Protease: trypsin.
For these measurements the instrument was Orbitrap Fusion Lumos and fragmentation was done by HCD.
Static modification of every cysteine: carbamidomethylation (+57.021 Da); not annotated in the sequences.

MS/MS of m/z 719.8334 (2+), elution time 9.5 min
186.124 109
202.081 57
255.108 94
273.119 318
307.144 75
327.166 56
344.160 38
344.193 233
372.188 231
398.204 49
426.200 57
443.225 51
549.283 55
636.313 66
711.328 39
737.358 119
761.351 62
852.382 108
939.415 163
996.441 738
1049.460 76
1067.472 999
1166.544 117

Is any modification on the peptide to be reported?
Yes. Modification list: a diglycine remnant of ubiquitin on K11.

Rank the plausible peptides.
{"ASNVAGSDTSK(gg)CK": 0.99}

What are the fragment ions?
202.08 is internal-SN | 255.11 is b3-18 | 273.12 is b3 | 307.14 is y2 | 344.19 is a4 | 372.19 is b4 | 426.20 is b5-17 | 443.23 is b5 | 549.28 is y3 | 636.31 is y4 | 711.33 is parent-17^2 | 737.36 is y5 | 852.38 is y6 | 939.42 is y7 | 996.44 is y8 | 1049.46 is y9-18 | 1067.47 is y9 | 1166.54 is y10

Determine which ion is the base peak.
For m/z 1067.472, the assignment is y9: the last 9 residues (AGSDTSKCK), charge 1+.

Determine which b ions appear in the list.
b3, b4 and b5.